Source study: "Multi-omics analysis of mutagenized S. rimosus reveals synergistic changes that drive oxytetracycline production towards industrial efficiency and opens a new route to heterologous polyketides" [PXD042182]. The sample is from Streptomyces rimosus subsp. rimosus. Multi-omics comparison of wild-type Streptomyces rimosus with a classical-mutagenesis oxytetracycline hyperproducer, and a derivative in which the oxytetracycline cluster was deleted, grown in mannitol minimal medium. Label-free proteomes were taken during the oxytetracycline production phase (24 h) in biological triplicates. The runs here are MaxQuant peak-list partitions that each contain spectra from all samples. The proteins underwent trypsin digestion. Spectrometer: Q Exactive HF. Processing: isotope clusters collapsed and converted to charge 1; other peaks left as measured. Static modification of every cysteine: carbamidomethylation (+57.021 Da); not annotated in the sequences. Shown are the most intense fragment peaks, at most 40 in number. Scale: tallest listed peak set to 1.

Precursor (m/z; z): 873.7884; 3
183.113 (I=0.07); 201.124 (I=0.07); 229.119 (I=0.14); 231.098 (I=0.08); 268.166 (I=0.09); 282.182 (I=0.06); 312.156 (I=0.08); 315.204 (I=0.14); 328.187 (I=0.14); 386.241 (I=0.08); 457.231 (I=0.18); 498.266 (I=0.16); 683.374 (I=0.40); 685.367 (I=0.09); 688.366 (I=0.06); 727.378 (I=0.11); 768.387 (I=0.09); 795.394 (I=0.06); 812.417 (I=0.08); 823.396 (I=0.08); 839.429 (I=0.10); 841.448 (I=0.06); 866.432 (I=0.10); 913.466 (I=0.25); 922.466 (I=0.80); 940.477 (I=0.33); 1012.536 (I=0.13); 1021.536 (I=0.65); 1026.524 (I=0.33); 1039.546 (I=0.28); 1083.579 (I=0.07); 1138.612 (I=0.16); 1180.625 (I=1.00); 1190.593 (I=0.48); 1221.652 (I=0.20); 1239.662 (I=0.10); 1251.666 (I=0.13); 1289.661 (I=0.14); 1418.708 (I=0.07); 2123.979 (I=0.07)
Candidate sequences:
1) VPAQATAEATVVTEAPAVTEPAEAPAK | near certain, 99%
Modified residues: none; Chemical formula: C114H187N29O41; Theoretical neutral mass: 2618.3439 Da; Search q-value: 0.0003; Protein match: RNA helicase (cshA, A0ABY3Z3Z7); Species: Streptomyces rimosus; Precursor neutral mass: 2618.343 Da; Stretches of unproven order: V1-A3, Q4-T6, A7-E8, P21-E23, P25-K27
Peak assignments: {"315.20": "y3", "386.24": "y4", "683.37": "y7", "812.42": "y8", "913.47": "y9", "1012.54": "y10", "1083.58": "y11", "1180.63": "y12", "1251.67": "y13", "1026.52": "y21^2", "268.17": "b3", "768.39": "b8", "839.43": "b9", "940.48": "b10", "1039.55": "b11", "1138.61": "b12", "1239.66": "b13", "201.12": "y2-NH3", "795.39": "y8-NH3", "922.47": "b10-H2O", "1021.54": "b11-H2O", "1221.65": "b13-H2O", "231.10": "internal-TE"}